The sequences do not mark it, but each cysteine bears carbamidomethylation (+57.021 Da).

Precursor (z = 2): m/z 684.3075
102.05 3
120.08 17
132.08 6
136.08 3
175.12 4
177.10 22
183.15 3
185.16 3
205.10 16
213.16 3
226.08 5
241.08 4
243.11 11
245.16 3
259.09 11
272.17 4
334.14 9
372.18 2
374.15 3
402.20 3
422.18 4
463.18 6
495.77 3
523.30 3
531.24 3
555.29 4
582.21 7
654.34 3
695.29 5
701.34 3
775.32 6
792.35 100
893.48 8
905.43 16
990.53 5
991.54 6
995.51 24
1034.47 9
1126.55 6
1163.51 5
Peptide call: GFEELPLCSCR (0.99)
Mods: only the fixed ones
Calculated mass: 1366.6010 Da
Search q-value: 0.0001
Measured neutral mass: 1366.600 Da
What each peak is: 792.35 = y6 | 177.10 = a2 | 120.08 = immonium F | 205.10 = b2 | 905.43 = y7 | 259.09 = int EE | 1034.47 = y8 | 334.14 = b3 | 582.21 = y4 | 463.18 = b4 | 775.32 = y6-NH3 | 1163.51 = y9 | 695.29 = y5 | 241.08 = int EE-H2O | 422.18 = y3 | 175.12 = y1 | 102.05 = immonium E | 372.18 = int EEL

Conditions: The biological source of the sample is Homo sapiens. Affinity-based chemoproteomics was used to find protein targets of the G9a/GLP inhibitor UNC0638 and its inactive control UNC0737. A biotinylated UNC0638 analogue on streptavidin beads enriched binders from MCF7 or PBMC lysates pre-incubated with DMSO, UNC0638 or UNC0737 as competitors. Conditions of this sample: strain: peripheral blood mononuclear cells; material: whole cell lysate; extract: affinity pull-down on immobilised UNC0965 (biotinylated UNC0638). Protein digestion was performed with trypsin. Instrument = Q Exactive. Note that fragments of known charge are reported as if singly charged.